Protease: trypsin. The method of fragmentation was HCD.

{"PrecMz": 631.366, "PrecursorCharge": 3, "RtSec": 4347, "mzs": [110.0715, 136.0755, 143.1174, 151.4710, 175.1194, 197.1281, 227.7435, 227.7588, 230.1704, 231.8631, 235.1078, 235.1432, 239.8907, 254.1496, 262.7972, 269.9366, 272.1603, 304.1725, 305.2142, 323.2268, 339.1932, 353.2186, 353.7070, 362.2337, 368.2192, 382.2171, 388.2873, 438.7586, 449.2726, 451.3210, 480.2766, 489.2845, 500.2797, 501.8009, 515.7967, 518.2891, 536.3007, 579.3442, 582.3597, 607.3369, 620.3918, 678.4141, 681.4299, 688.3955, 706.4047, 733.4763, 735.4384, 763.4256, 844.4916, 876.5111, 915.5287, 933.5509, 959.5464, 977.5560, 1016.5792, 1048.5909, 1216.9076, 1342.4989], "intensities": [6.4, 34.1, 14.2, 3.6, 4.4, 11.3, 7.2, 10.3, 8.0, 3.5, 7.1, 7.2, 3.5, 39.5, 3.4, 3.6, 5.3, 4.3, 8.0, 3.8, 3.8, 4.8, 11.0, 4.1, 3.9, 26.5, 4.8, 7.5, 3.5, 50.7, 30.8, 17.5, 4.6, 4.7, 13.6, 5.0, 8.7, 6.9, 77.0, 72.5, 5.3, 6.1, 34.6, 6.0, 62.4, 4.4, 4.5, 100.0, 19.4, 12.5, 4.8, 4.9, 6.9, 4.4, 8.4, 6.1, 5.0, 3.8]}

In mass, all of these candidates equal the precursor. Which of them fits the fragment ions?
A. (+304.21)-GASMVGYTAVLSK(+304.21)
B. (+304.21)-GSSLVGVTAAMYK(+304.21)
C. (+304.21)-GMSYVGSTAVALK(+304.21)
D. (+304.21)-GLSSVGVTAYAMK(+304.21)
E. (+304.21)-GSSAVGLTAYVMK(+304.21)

E
The matched b and y ions number 2 for A, 4 for B, 2 for C, 3 for D and 15 for E.

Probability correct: 99%
Assigned peaks:
763.43	b6
582.36	y2
607.34	b4
706.40	b5
451.32	y1
254.15	int(GLT-H2O)
681.43	y3
136.08	Imm-Y
844.49	y4
876.51	b7
536.30	b3
1016.58	y6
305.21	whole tag
235.11	int(AY)
579.34	a4
959.55	b8-H2O
678.41	a5
1048.59	b9
688.40	b5-H2O
272.16	int(GLT)
518.29	b3-H2O
915.53	y5
500.28	y6-NH3++
977.56	b8
362.23	b1
449.27	b2